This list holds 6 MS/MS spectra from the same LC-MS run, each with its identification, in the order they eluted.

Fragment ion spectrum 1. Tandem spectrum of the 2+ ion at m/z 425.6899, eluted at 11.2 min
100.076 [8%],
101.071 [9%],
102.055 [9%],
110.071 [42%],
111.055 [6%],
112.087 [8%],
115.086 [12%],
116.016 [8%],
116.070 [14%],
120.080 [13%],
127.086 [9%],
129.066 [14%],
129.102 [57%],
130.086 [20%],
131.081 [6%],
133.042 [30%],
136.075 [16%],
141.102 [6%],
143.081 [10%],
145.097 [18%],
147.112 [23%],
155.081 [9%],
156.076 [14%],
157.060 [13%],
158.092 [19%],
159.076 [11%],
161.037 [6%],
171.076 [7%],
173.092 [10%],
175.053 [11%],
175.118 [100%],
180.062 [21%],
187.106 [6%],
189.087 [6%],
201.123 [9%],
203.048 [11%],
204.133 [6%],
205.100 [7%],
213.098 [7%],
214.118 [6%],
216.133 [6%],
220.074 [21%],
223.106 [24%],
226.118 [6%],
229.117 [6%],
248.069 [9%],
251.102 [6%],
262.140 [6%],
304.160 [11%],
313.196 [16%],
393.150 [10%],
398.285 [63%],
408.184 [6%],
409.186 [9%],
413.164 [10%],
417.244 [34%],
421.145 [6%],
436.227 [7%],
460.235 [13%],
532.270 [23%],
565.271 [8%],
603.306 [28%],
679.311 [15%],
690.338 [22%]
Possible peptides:
1. C(+57.02)SADIER (99%)
Monoisotopic mass: 849.3651 Da | Matched intensity: 32% | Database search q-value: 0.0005
Assigned peaks:
175.12: y1
304.16: y2
417.24: y3
532.27: y4
603.31: y5
690.34: y6
248.07: b2
158.09: y1-NH3
133.04: a1
220.07: a2
102.06: E immonium
112.09: R-NH3 immonium

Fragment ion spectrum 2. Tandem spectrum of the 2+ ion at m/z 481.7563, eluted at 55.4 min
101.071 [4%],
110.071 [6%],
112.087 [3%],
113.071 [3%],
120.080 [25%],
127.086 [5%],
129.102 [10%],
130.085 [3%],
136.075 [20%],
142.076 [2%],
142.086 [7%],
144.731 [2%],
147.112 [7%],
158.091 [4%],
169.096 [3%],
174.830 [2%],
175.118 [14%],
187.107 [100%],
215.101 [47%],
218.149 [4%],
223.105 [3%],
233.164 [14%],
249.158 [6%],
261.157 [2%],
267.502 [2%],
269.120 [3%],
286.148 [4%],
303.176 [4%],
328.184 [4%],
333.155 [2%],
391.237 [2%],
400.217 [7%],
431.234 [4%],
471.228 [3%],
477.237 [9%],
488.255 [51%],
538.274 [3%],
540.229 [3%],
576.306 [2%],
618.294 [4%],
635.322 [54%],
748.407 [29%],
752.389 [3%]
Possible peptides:
1. DVLFGQQR (99%)
Monoisotopic mass: 961.4981 Da | Matched intensity: 76% | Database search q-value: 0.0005
Assigned peaks:
175.12: y1
303.18: y2
431.23: y3
488.26: y4
635.32: y5
748.41: y6
215.10: b2
328.18: b3
158.09: y1-NH3
286.15: y2-NH3
471.23: y4-NH3
618.29: y5-NH3
187.11: a2
233.16: int(LF-CO)
261.16: int(LF)
333.16: int(FGQ)
101.07: Q immonium
112.09: R-NH3 immonium
120.08: F immonium

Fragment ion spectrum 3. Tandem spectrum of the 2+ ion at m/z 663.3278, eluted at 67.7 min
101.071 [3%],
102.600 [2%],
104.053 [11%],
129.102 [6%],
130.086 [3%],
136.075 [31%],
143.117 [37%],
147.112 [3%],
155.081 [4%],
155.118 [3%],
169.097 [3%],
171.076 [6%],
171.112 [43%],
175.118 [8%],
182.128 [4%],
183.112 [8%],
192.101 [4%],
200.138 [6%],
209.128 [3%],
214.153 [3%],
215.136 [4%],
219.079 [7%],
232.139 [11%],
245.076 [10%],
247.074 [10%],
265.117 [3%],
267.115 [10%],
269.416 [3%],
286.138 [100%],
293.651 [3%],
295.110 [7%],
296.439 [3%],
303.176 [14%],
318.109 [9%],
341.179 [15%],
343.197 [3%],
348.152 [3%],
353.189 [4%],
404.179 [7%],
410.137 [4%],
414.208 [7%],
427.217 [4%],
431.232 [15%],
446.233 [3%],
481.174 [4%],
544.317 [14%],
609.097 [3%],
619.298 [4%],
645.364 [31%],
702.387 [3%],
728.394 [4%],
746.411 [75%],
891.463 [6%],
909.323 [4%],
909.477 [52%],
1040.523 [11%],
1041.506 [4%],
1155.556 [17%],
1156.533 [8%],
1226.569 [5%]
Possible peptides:
1. VADMYTTLQAGR (99%)
Monoisotopic mass: 1324.6445 Da | Matched intensity: 78% | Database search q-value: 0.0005
Assigned peaks:
175.12: y1
232.14: y2
303.18: y3
431.23: y4
544.32: y5
645.36: y6
746.41: y7
909.48: y8
1040.52: y9
1226.57: y11
171.11: b2
286.14: b3
414.21: y4-NH3
728.39: y7-H2O
891.46: y8-H2O
446.23: y8-H2O²⁺
143.12: a2
215.14: int(TL)
219.08: int(DM-CO)
247.07: int(DM)
265.12: int(YT)
267.12: int(MY-CO)
295.11: int(MY)
318.11: int(ADM)
343.20: int(TLQ)
410.14: int(DMY)
481.17: int(ADMY)
101.07: Q immonium
104.05: M immonium
136.08: Y immonium

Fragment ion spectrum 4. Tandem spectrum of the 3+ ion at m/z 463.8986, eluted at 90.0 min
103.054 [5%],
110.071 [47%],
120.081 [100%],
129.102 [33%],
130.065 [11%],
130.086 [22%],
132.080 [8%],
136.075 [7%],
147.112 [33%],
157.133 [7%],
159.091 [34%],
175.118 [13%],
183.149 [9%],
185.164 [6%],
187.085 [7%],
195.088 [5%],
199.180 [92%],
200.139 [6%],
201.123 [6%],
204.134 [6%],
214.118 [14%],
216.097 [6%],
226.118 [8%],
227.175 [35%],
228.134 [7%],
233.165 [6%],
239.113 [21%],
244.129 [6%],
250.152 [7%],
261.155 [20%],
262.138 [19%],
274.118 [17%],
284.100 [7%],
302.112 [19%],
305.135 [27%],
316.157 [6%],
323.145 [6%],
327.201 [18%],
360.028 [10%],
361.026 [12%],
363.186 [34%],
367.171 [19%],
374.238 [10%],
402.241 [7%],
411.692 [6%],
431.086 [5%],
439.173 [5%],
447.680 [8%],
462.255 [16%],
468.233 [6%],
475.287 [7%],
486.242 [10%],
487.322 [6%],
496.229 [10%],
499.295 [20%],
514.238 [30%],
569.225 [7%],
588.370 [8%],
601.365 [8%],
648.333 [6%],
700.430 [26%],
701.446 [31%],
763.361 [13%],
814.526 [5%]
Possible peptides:
1. HTQFIDWVTDK (99%)
Monoisotopic mass: 1388.6725 Da | Matched intensity: 49% | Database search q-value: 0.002
Assigned peaks:
147.11: y1
262.14: y2
363.19: y3
462.26: y4
648.33: y5
763.36: y6
239.11: b2
367.17: b3
514.24: b4
129.10: y1-H2O
130.09: y1-NH3
244.13: y2-H2O
316.16: y5-NH3²⁺
496.23: b4-H2O
486.24: a4
201.12: int(VT)
274.12: int(DW-CO)
302.11: int(DW)
110.07: H immonium
120.08: F immonium
159.09: W immonium

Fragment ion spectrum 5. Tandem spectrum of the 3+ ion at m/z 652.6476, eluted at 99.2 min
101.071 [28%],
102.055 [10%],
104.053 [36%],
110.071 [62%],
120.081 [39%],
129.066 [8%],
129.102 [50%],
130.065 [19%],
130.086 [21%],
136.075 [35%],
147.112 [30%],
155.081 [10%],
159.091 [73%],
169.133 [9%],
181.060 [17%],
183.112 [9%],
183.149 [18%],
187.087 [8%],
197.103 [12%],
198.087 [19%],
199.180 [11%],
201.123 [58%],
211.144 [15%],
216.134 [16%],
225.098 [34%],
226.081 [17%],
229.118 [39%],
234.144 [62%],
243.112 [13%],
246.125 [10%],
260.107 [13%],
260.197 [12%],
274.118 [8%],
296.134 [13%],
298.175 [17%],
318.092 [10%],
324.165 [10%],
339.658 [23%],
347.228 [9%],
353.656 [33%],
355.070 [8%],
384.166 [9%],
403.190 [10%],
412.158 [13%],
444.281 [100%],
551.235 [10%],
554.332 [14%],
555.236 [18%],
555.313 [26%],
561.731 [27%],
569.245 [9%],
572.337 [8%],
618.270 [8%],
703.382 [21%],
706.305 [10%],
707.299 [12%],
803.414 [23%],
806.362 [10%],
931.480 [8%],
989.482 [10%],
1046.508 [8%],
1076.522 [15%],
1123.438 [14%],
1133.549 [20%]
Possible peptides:
1. QNWASHVSDDLMQPLSK (99%)
Monoisotopic mass: 1954.9207 Da | Matched intensity: 75% | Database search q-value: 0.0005
Assigned peaks:
147.11: y1
234.14: y2
347.23: y3
444.28: y4
572.34: y5
703.38: y6
931.48: y8
1046.51: y9
1133.55: y10
243.11: b2
129.10: y1-H2O
130.09: y1-NH3
216.13: y2-H2O
554.33: y5-H2O
555.31: y5-NH3
225.10: b2-H2O
226.08: b2-NH3
412.16: b3-NH3
569.25: b5-H2O
706.31: b6-H2O
707.30: b6-NH3
353.66: b6-H2O²⁺
806.36: b7-NH3
403.19: b7-H2O²⁺
1123.44: b10-NH3
561.73: b10-H2O²⁺
618.27: b11-H2O²⁺
101.07: a1
183.11: int(LS-H2O)
183.15: int(PL-CO)
201.12: int(LS)
211.14: int(PL)
229.12: int(DL)
260.11: int(MQ)
296.13: int(ASH)
298.18: int(PLS)
318.09: int(SDD)
324.17: int(SHV)
104.05: M immonium
110.07: H immonium
159.09: W immonium

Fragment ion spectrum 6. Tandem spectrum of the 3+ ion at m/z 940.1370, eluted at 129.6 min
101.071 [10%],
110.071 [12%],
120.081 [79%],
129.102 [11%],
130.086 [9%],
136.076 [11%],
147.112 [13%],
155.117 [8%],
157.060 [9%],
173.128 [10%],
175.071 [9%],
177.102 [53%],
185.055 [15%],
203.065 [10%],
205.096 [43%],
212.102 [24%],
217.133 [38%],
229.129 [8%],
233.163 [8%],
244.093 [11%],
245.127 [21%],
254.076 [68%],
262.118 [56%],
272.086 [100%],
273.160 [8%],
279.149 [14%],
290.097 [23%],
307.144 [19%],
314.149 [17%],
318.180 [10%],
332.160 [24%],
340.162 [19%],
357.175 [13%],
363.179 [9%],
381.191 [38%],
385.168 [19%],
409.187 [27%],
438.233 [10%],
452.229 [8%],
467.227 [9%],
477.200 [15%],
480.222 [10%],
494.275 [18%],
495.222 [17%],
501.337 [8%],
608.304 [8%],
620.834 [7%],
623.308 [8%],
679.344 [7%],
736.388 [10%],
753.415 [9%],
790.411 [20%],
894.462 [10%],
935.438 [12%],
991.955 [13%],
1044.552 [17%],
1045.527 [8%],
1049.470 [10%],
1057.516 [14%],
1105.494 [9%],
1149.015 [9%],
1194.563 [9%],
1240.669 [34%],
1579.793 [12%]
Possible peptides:
1. DSSIPFSYIAGTPNQPVGYAHDLQLK (90%)
Monoisotopic mass: 2817.3974 Da | Matched intensity: 45% | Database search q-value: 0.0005
Assigned peaks:
147.11: y1
501.34: y4
753.42: y6
1044.55: y9
1240.67: y11
620.83: y11²⁺
790.41: y14²⁺
203.07: b2
290.10: b3
129.10: y1-H2O
130.09: y1-NH3
736.39: y6-NH3
185.06: b2-H2O
272.09: b3-H2O
385.17: b4-H2O
175.07: a2
314.15: int(PFS-H2O)
332.16: int(PFS)
340.16: int(PNQ)
357.18: int(DLQ)
495.22: int(PFSY)
608.30: int(PFSYI)
679.34: int(PFSYIA)
101.07: Q immonium
110.07: H immonium
120.08: F immonium
136.08: Y immonium
Probable second peptide in the scan: GFGFIAQDNGGQDVFAHYSAIQGSGFK, charge 3, m/z 940.11; its peaks: b2 205.10, b3 262.12, b4 409.19, y4 438.23, y6 623.31, y9 894.46

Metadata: The protease used was trypsin. Fragmentation was carried out by HCD, with Q Exactive as the instrument.